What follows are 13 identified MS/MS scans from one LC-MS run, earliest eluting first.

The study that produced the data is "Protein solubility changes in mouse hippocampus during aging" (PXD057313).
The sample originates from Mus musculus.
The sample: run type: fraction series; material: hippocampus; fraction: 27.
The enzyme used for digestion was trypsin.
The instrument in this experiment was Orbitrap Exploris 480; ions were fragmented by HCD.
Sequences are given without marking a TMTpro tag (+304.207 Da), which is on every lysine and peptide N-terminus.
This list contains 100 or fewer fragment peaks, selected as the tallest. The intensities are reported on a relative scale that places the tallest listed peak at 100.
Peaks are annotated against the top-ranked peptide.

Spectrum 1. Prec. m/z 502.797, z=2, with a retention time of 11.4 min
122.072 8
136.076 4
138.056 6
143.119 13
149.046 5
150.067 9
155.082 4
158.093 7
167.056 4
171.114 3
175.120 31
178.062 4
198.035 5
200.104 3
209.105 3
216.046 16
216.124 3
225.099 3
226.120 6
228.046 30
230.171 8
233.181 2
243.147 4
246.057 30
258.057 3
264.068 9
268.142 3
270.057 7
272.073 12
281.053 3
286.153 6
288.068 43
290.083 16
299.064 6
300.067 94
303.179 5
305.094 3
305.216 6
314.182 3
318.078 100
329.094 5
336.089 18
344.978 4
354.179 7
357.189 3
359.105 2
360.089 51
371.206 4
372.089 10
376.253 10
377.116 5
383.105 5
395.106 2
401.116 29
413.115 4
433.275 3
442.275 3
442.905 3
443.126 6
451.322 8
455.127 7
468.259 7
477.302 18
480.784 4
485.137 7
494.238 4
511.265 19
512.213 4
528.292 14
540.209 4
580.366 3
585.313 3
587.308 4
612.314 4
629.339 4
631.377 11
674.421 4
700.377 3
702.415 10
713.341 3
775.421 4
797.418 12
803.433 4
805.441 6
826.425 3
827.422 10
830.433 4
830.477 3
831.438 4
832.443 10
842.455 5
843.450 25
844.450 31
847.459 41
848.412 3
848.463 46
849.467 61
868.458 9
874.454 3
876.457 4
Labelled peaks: y1-NH3+ = 158.093; y1+ = 175.120; y4++ = 216.124; y2-NH3+ = 286.153; y2+ = 303.179; tag ion = 305.216; y3-NH3+ = 357.189; b1+ = 376.253; b2+ = 477.302; y5-NH3+ = 511.265; y5+ = 528.292; y6-NH3+ = 612.314; y6+ = 629.339; b4+ = 631.377; a5+ = 674.421; b5+ = 702.415; b6+ = 830.477
What it could be:
* ATPGAQR - 90%
Bond coverage: 6 of 6 | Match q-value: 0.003

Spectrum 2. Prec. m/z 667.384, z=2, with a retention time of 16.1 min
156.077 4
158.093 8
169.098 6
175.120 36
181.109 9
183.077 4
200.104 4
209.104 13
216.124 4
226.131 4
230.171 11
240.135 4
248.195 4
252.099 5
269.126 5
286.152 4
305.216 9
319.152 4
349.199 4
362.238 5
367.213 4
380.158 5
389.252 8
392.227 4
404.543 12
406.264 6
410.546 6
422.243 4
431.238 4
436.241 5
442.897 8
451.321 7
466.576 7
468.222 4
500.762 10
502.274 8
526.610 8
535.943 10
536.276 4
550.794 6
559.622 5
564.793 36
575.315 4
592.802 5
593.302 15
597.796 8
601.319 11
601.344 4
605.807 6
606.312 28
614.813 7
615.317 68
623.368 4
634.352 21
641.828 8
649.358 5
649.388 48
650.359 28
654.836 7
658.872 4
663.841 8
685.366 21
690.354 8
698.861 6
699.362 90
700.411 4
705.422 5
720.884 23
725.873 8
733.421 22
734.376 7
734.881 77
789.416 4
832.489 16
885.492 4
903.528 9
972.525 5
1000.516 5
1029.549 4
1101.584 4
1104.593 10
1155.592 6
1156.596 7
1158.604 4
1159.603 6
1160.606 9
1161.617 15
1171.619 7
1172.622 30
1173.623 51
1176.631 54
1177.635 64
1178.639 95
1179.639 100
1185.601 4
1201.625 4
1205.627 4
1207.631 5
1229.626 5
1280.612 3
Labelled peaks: y1-NH3+ = 158.093; y1+ = 175.120; y2-NH3+ = 286.152; tag ion = 305.216; b1+ = 362.238; y3+ = 431.238; y4+ = 502.274; y5+ = 601.344; b4+ = 634.352; precursor-NH3++ = 658.872; y6+ = 700.411; a5+ = 705.422; b5+ = 733.421; b6+ = 832.489; y8+ = 885.492; b7+ = 903.528; y9+ = 972.525
What it could be:
* GSGQVVAQQR - 90%
Bond coverage: 7 of 9 | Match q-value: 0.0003 | From protein: Dihydropyrimidinase-related protein 2 (Dpysl2, A0AAQ4VMY7) | Location: 60-69

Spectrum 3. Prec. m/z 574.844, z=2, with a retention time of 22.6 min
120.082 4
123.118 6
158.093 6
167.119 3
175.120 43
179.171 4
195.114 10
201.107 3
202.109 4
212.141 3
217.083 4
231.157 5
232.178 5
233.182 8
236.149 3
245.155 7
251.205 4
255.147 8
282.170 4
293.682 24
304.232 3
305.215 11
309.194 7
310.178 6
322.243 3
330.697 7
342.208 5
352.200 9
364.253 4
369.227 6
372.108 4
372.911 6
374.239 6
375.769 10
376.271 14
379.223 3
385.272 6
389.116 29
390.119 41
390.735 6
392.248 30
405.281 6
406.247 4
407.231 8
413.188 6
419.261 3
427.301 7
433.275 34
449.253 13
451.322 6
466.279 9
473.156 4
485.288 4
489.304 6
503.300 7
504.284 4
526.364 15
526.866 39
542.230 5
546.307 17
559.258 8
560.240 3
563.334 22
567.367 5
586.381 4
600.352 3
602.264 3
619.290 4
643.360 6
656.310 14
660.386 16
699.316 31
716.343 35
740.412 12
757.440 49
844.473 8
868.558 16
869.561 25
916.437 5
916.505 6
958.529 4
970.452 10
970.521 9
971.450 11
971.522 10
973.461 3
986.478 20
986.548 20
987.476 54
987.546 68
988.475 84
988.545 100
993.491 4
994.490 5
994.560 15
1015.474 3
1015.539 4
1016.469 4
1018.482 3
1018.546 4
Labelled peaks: y1-NH3+ = 158.093; y1+ = 175.120; y2-NH3+ = 255.147; y5++ = 282.170; tag ion = 305.215; y6++ = 330.697; y3-NH3+ = 352.200; a1+ = 364.253; y3+ = 369.227; y7++ = 379.223; b1+ = 392.248; y4-NH3+ = 449.253; y4+ = 466.279; b2+ = 489.304; y5-NH3+ = 546.307; y5+ = 563.334; y6-NH3+ = 643.360; y6+ = 660.386; y7-NH3+ = 740.412; y7+ = 757.440
What it could be:
* SPPPPPPR - 99%
Bond coverage: 6 of 7 | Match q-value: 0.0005

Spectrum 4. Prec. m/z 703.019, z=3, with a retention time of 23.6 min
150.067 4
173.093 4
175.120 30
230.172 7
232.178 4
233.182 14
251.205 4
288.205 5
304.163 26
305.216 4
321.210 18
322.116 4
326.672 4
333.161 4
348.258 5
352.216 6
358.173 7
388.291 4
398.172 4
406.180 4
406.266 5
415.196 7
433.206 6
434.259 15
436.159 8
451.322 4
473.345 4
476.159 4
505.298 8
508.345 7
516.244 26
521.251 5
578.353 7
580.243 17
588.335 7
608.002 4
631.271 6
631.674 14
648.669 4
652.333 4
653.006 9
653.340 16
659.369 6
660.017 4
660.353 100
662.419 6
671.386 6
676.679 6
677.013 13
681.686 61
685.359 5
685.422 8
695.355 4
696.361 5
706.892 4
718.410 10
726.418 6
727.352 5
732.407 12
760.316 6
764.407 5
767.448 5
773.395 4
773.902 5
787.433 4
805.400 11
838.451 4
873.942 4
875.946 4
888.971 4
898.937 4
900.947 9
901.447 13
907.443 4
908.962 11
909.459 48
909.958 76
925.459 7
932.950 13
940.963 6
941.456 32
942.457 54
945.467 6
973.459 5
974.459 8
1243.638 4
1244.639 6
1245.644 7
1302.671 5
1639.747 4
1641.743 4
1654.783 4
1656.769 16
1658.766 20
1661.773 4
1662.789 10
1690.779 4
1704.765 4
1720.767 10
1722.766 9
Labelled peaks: y1+ = 175.120; y2+ = 304.163; tag ion = 305.216; a1+ = 406.266; y3-H2O+ = 415.196; y3+ = 433.206; b1+ = 434.259; b2+ = 505.298; y4-CH4SO+ = 516.244; y4+ = 580.243; b3-CH4SO+ = 588.335; y5-CH4SO+ = 631.271; b3+ = 652.333; b4-CH4SO+ = 659.369; precursor-CH4SO+++ = 681.686; b7++ = 706.892; y6-CH4SO+ = 760.316; b8++ = 764.407; b5-CH4SO+ = 787.433; y11-NH3+ = 1656.769
What it could be:
* EAM[Oxidation]AQKEDM[Oxidation]EER - 90%
Bond coverage: 8 of 11 | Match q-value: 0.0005

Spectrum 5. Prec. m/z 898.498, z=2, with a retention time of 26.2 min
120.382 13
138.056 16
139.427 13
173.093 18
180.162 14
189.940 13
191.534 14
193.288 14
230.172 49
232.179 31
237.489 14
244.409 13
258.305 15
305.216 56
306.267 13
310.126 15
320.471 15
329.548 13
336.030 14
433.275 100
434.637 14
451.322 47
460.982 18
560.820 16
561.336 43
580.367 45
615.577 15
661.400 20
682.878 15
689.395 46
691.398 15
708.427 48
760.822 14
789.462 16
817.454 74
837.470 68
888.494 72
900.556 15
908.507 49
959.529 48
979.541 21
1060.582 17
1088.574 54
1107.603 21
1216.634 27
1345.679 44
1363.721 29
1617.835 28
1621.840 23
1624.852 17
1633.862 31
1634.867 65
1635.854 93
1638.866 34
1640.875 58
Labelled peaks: tag ion = 305.216; b1+ = 433.275; y1+ = 451.322; b2+ = 561.336; y2+ = 580.367; a3+ = 661.400; b3+ = 689.395; y3-NH3+ = 691.398; y3+ = 708.427; a4+ = 789.462; b4+ = 817.454; y4+ = 837.470; b5+ = 888.494; y5+ = 908.507; b6+ = 959.529; y6+ = 979.541; a7+ = 1060.582; b7+ = 1088.574; y7+ = 1107.603; b8+ = 1216.634; b9+ = 1345.679; y9+ = 1363.721
What it could be:
* QQQQAAEQEK - 99%
Bond coverage: 9 of 9 | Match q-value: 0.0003

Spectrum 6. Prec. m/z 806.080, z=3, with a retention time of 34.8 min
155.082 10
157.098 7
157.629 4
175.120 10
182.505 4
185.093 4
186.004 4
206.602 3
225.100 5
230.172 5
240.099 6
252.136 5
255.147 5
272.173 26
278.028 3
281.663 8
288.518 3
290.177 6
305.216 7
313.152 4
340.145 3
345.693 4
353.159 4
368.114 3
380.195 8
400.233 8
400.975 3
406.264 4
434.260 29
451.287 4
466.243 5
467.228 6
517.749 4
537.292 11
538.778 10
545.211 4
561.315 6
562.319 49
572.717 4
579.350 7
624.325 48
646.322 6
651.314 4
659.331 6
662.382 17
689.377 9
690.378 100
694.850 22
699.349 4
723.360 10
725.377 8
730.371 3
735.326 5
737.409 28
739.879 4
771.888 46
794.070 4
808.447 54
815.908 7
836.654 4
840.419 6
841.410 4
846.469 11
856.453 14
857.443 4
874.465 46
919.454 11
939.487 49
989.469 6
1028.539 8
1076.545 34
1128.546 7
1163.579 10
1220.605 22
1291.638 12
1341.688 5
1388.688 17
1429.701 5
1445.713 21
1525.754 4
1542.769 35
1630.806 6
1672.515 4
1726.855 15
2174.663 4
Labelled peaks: int(PG) = 155.082; int(PS-CO) = 157.098; y1+ = 175.120; int(PS) = 185.093; int(SH) = 225.100; int(PGP) = 252.136; y2-NH3+ = 255.147; y2+ = 272.173; tag ion = 305.216; int(QPS) = 313.152; int(HMA) = 340.145; int(SHQ) = 353.159; int(PGPAG) = 380.195; y3+ = 400.233; a1+ = 406.264; b1+ = 434.260; int(ISHQ) = 466.243; int(PGPAGS) = 467.228; y4+ = 537.292; y9++ = 538.778; b2+ = 562.319; y5+ = 624.325; y12++ = 646.322; a3+ = 662.382; b3+ = 690.378; y13++ = 694.850; y14++ = 723.360; b12-H2O++ = 730.371; y6+ = 737.409; y15++ = 771.888; y7+ = 808.447; b14++ = 840.419; a5+ = 846.469; b5-H2O+ = 856.453; b5-NH3+ = 857.443; b5+ = 874.465; y18-NH3++ = 919.454; y8+ = 939.487; b7+ = 1028.539; y9+ = 1076.545; y10+ = 1163.579; y11+ = 1220.605; y12+ = 1291.638; y13+ = 1388.688; y14+ = 1445.713; y15-NH3+ = 1525.754; y15+ = 1542.769; y17+ = 1726.855
What it could be:
* EQQPSPGPAGSHMAISHQPR - 99%
Bond coverage: 18 of 19 | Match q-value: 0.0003

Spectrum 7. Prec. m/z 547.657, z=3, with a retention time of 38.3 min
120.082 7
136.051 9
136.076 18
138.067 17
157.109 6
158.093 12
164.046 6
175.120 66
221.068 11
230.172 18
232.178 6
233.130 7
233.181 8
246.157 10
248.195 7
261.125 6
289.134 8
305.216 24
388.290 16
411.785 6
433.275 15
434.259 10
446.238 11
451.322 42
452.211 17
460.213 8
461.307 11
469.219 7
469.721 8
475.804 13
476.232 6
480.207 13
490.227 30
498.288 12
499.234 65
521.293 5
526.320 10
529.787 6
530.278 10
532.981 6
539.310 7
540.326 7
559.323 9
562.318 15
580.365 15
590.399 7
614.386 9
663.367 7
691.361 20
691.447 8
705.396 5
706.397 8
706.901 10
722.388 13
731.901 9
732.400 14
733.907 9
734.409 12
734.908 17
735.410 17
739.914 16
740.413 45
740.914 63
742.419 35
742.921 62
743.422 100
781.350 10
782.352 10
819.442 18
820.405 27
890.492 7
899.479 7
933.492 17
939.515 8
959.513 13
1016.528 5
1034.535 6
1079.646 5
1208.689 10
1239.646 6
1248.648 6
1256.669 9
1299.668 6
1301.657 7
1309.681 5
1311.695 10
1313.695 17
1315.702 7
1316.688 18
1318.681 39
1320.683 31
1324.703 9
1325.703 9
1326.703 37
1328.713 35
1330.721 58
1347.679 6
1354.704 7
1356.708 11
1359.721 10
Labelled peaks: y1-H2O+ = 157.109; y1-NH3+ = 158.093; y1+ = 175.120; tag ion = 305.216; b1+ = 433.275; y5++ = 475.804; y6++ = 540.326; b2+ = 562.318; y2-NH3+ = 590.399; a3+ = 663.367; b3+ = 691.361; y3-NH3+ = 691.447; b4+ = 820.405; b5+ = 933.492; b6-H2O+ = 1016.528; b6+ = 1034.535; y6+ = 1079.646; y7+ = 1208.689
What it could be:
* QEEELTKR - 99%
Bond coverage: 7 of 7 | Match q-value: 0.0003 | From protein: UBX domain-containing protein 4 (Ubxn4, Q8VCH8) | Location: 241-248

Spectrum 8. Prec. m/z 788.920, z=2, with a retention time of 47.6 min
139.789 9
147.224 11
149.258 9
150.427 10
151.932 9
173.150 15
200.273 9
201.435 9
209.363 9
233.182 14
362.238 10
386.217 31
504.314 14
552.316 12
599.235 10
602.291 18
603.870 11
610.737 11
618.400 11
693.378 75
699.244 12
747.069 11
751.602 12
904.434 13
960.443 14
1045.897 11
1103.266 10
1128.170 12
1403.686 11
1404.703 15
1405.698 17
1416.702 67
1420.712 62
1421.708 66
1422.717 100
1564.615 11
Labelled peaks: b1+ = 362.238; y4+ = 386.217; b3+ = 504.314; y6+ = 602.291; y10+ = 960.443
What it could be:
* GAALGATESEGPGR - 90%
Bond coverage: 5 of 13 | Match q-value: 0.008 | From protein: Potassium/sodium hyperpolarization-activated cyclic nucleotide-gated channel 4 (Hcn4, O70507) | Location: 69-82

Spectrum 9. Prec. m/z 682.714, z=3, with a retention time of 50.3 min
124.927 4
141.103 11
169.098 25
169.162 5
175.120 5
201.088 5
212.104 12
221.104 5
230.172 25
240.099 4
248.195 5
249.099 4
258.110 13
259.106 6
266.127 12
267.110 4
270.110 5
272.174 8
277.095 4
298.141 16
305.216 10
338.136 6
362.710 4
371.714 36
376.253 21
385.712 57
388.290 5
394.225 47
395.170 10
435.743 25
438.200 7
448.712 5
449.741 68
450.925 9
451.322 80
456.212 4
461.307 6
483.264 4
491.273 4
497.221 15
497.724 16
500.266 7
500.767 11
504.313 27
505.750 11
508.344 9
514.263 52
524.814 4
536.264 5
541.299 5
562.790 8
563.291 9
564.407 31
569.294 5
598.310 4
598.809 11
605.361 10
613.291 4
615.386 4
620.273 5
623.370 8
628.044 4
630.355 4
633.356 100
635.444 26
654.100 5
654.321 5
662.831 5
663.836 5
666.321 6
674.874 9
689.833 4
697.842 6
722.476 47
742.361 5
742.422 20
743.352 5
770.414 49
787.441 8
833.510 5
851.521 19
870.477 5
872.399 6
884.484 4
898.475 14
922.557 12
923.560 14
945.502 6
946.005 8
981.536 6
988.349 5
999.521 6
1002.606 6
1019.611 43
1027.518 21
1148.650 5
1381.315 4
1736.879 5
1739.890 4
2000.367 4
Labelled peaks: int(PA-CO) = 141.103; int(PA) = 169.098; int(AE) = 201.088; int(QE-H2O) = 240.099; int(EH-H2O) = 249.099; int(QE) = 258.110; int(HQ) = 266.127; int(EH) = 267.110; int(EPA) = 298.141; tag ion = 305.216; b1+ = 376.253; b4++ = 385.712; int(QEH) = 395.170; b5++ = 449.741; y1+ = 451.322; int(PAESA) = 456.212; b2+ = 504.313; b6-NH3++ = 505.750; b6++ = 514.263; b7++ = 562.790; b7++ iso1 = 563.291; y2+ = 564.407; int(PAESAL) = 569.294; b8++ = 598.310; a3+ = 605.361; b3+ = 633.356; y3+ = 635.444; b9-NH3++ = 654.321; b9++ = 662.831; y4+ = 722.476; a4+ = 742.422; b4+ = 770.414; y5-H2O+ = 833.510; y5+ = 851.521; a5+ = 870.477; b5+ = 898.475; y6+ = 922.557; y6+ iso1 = 923.560; a6+ = 999.521; y7+ = 1019.611; b6+ = 1027.518; y8+ = 1148.650
What it could be:
* AQEHQEPAESALK - 99%
Bond coverage: 12 of 12 | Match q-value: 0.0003 | From protein: Ubiquinone biosynthesis O-methyltransferase, mitochondrial (Coq3, Q8BMS4) | Location: 336-348

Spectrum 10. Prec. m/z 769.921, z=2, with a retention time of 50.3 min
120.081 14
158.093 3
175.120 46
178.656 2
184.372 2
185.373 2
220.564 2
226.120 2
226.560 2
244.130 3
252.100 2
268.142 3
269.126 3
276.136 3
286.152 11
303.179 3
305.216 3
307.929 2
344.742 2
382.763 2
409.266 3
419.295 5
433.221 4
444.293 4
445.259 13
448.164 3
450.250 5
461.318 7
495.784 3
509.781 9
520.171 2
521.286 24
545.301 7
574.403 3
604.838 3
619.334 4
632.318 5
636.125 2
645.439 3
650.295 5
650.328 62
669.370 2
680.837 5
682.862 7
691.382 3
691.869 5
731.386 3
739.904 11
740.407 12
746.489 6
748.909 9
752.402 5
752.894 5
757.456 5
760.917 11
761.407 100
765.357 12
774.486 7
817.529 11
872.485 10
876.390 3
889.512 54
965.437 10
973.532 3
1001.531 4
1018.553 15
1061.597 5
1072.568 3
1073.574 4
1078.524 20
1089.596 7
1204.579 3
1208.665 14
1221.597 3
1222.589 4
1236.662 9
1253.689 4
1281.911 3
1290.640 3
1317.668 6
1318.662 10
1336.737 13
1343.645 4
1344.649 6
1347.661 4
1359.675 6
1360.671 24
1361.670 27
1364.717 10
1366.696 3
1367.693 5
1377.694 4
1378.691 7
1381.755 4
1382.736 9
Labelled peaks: Imm-F = 120.081; y1-NH3+ = 158.093; y1+ = 175.120; int(FQ) = 276.136; y2-NH3+ = 286.152; y2+ = 303.179; tag ion = 305.216; y3-NH3+ = 433.221; b5++ = 445.259; y3+ = 450.250; b1+ = 461.318; b6++ = 509.781; y4+ = 521.286; b7++ = 545.301; b2+ = 574.403; y5-H2O+ = 632.318; b3+ = 645.439; y5+ = 650.328; b9++ = 682.862; a4+ = 746.489; b4-NH3+ = 757.456; precursor-H2O++ = 760.917; precursor-NH3++ = 761.407; y6+ = 765.357; b4+ = 774.486; b5-NH3+ = 872.485; y7-H2O+ = 876.390; b5+ = 889.512; y8+ = 965.437; b6-NH3+ = 1001.531; b6+ = 1018.553; a7+ = 1061.597; b7-NH3+ = 1072.568; b7-NH3+ iso1 = 1073.574; y9+ = 1078.524; b7+ = 1089.596; a8+ = 1208.665; b8+ = 1236.662; b9+ = 1364.717
What it could be:
* RLAEDEAFQR - 99%
Bond coverage: 9 of 9 | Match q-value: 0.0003 | From protein: Plectin (Plec, Q9QXS1) | Location: 2013-2022

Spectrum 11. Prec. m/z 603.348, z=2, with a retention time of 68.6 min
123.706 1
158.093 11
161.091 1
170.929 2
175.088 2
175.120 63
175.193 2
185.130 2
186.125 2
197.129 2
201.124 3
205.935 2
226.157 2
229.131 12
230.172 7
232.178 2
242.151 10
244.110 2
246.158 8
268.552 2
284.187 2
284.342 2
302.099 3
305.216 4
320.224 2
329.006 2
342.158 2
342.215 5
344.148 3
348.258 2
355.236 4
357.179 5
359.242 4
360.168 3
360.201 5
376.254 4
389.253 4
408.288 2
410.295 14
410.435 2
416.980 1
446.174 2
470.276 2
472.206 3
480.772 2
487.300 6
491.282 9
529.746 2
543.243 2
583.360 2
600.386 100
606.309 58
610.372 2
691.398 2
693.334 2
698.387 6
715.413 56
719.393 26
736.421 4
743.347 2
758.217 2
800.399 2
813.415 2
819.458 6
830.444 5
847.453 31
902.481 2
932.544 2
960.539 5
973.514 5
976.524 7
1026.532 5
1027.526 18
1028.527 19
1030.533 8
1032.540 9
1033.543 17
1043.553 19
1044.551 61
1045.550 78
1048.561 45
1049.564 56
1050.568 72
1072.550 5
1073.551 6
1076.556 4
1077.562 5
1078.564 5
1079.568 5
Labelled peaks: y1-NH3+ = 158.093; y1+ = 175.120; int(LA) = 185.130; y2-NH3+ = 229.131; int(LQ) = 242.151; y2+ = 246.158; tag ion = 305.216; y3-NH3+ = 342.215; int(DDL) = 344.148; a1+ = 348.258; int(LQL) = 355.236; int(DLQ) = 357.179; y3+ = 359.242; b1+ = 376.254; y4-NH3+ = 470.276; int(DDLQ) = 472.206; y4+ = 487.300; b2+ = 491.282; y5-NH3+ = 583.360; y5+ = 600.386; b3+ = 606.309; a4+ = 691.398; y6-NH3+ = 698.387; y6+ = 715.413; b4+ = 719.393; y7-NH3+ = 813.415; a5+ = 819.458; y7+ = 830.444; b5+ = 847.453; a6+ = 932.544; b6+ = 960.539
What it could be:
* ADDLQLAR - 99%
Bond coverage: 7 of 7 | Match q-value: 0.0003 | From protein: Proline-rich transmembrane protein 3 (Prrt3, Q6PE13) | Location: 103-110

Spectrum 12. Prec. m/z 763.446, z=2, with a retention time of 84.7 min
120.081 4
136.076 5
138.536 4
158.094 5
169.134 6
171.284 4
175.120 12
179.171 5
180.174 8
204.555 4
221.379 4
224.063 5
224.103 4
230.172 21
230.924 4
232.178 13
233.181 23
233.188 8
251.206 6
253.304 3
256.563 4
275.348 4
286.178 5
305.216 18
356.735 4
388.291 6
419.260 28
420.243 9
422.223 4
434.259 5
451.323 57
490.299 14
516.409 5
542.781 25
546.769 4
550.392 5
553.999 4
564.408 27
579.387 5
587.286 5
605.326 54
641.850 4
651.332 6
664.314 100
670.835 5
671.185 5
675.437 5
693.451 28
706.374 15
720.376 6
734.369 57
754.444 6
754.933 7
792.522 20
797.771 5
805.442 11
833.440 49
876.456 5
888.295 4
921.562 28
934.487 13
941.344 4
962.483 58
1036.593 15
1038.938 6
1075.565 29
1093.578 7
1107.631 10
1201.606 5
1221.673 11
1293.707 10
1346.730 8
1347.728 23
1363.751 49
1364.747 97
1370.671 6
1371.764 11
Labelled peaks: tag ion = 305.216; b1+ = 419.260; y1+ = 451.323; b2+ = 490.299; y2+ = 564.408; b3+ = 605.326; y3-H2O+ = 675.437; y3+ = 693.451; a4+ = 706.374; b4+ = 734.369; precursor-H2O++ = 754.444; precursor-NH3++ = 754.933; y4+ = 792.522; a5+ = 805.442; b5+ = 833.440; y5+ = 921.562; a6+ = 934.487; b6+ = 962.483; y6+ = 1036.593; b7+ = 1075.565; y7+ = 1107.631
What it could be:
* NADEVELK - 99%
Bond coverage: 7 of 7 | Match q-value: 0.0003 | From protein: Collagen alpha-1(XII) chain (Col12a1, Q60847) | Location: 1337-1344

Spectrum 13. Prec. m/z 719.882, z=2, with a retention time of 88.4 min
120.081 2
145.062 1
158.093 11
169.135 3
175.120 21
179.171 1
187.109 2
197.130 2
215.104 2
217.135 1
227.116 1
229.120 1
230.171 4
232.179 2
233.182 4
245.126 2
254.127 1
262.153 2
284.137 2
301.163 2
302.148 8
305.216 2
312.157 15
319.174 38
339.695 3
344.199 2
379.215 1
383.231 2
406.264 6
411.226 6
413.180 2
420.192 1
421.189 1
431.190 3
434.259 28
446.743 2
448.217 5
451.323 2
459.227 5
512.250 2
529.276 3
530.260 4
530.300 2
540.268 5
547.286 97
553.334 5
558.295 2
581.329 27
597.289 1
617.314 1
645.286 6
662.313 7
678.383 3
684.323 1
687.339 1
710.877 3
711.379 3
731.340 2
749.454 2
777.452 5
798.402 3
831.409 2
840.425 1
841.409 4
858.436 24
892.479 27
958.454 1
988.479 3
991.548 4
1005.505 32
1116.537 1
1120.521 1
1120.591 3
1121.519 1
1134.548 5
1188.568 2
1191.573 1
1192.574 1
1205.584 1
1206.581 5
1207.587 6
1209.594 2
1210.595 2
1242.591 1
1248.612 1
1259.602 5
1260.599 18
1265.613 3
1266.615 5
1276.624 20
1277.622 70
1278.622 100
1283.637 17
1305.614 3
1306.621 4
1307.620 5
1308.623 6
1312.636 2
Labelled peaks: Imm-F = 120.081; int(GS) = 145.062; y1-NH3+ = 158.093; int(PV-CO) = 169.135; y1+ = 175.120; int(VD-CO) = 187.109; int(PV) = 197.130; int(VD) = 215.104; int(VE) = 229.120; y2-NH3+ = 245.126; y2+ = 262.153; y3-H2O+ = 301.163; y3-NH3+ = 302.148; tag ion = 305.216; int(PVD) = 312.157; y3+ = 319.174; int(FPV) = 344.199; a1+ = 406.264; int(PVDV) = 411.226; y4-NH3+ = 431.190; b1+ = 434.259; y4+ = 448.217; int(FPVD) = 459.227; y5-H2O+ = 529.276; y5-NH3+ = 530.260; int(PVDVE) = 540.268; y5+ = 547.286; a2+ = 553.334; b2+ = 581.329; int(PVDVEG) = 597.289; y6-NH3+ = 645.286; y6+ = 662.313; b3+ = 678.383; precursor-H2O++ = 710.877; precursor-H2O++ iso1 = 711.379; a4+ = 749.454; b4+ = 777.452; y8-H2O+ = 840.425; y8-NH3+ = 841.409; y8+ = 858.436; b5+ = 892.479; y9-NH3+ = 988.479; b6+ = 991.548; y9+ = 1005.505; b7+ = 1120.591
What it could be:
* EFPVDVEGSR - 99%
Bond coverage: 9 of 9 | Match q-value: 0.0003 | From protein: Kalirin (Kalrn, A2CG49) | Location: 197-206